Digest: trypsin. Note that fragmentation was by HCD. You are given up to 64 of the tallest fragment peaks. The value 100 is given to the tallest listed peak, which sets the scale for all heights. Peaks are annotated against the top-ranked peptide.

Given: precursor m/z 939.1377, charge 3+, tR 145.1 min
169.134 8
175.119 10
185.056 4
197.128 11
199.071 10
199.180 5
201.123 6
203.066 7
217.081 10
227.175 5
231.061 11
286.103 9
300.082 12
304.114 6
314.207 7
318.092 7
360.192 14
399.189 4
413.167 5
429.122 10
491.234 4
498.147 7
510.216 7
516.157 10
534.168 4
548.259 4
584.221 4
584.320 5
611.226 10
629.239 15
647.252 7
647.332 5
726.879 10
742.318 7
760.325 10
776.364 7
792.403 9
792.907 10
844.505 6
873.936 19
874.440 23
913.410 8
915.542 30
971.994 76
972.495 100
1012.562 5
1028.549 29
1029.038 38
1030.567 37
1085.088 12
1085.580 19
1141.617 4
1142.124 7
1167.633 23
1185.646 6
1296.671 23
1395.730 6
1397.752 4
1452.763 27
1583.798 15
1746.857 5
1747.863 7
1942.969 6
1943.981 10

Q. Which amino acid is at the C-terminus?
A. It is arginine (R).

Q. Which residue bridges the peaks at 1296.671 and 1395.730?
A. Difference 99.059, in line with valine (V) (residue mass 99.068).

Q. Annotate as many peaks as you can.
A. [(175.12, "y1+ +R"), (844.51, "y7+"), (915.54, "y8+ +A"), (1030.57, "y9+ +N[+0.9840]"), (1167.63, "y10+ +H"), (584.32, "y10++"), (1296.67, "y11+ +E"), (1395.73, "y12+ +V"), (1452.76, "y13+ +G"), (726.88, "y13++"), (1583.80, "y14+ +M"), (792.40, "y14++"), (1746.86, "y15+ +Y"), (873.94, "y15++"), (1942.97, "y17+ +PV"), (971.99, "y17++"), (1028.55, "y18++ +L"), (1085.09, "y19++ +L"), (1141.62, "y20++ +L"), (231.06, "b2+ +DD"), (318.09, "b3+ +S"), (534.17, "b5+ +ES"), (647.25, "b6+ +L"), (1012.56, "y9-H2O+"), (300.08, "b3-H2O+"), (429.12, "b4-H2O+"), (516.16, "b5-H2O+"), (629.24, "b6-H2O+"), (742.32, "b7-H2O+"), (203.07, "a2+"), (169.13, "internal-PV-CO"), (197.13, "internal-PV"), (199.07, "internal-SE-H2O"), (199.18, "internal-LL-CO"), (201.12, "internal-SL"), (217.08, "internal-SE"), (227.18, "internal-LL"), (286.10, "internal-SES-H2O"), (304.11, "internal-SES"), (314.21, "internal-SLL"), (360.19, "internal-PVY"), (491.23, "internal-PVYM"), (792.91, "y14++ iso1"), (874.44, "y15++ iso1"), (972.50, "y17++ iso1"), (1142.12, "y20++ iso1"), (1747.86, "y15+ iso1"), (1943.98, "y17+ iso1")]

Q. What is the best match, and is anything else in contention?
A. DDSESLLLPVYMGVEHN[+0.9840]AASWLVLR
Confidence in the match: 0.99

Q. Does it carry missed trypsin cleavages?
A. Missed sites: 0.